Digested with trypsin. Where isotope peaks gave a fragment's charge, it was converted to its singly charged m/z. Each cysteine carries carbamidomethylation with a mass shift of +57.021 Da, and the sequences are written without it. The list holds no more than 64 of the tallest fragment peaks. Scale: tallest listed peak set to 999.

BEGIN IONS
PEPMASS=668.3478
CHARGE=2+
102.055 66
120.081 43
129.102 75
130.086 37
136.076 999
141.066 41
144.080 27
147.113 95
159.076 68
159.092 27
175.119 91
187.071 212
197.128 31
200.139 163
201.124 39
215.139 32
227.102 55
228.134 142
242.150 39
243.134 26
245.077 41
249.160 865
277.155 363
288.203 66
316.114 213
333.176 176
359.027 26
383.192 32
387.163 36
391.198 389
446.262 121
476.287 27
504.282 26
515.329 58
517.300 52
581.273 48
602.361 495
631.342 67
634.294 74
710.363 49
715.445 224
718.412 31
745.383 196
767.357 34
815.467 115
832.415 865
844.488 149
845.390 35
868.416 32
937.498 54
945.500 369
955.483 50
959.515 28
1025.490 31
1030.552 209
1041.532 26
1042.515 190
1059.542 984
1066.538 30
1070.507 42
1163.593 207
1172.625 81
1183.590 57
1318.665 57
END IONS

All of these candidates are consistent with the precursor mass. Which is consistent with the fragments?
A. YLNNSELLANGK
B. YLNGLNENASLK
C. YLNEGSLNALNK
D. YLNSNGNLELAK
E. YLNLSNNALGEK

E
Counting the matched b and y ions gives 6 for A, 6 for B, 6 for C, 6 for D and 13 for E.

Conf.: secure, 99%
Annotated peaks: 102.055 = imm(E), 129.102 = y1-H2O+, 130.086 = y1-NH3+, 136.076 = imm(Y), 147.113 = y1+, 159.076 = GE-CO internal, 187.071 = GE internal, 200.139 = LN-CO internal, 201.124 = LS internal, 228.134 = LN internal, 242.150 = ALG internal, 249.160 = a2+, 277.155 = b2+, 333.176 = y3+, 387.163 = SNNA internal, 391.198 = b3+, 446.262 = y4+, 476.287 = a4+, 504.282 = b4+, 517.300 = y5+, 631.342 = y6+, 745.383 = y7+, 832.415 = y8+, 945.500 = y9+, 1041.532 = y10-H2O+, 1059.542 = y10+, 1172.625 = y11+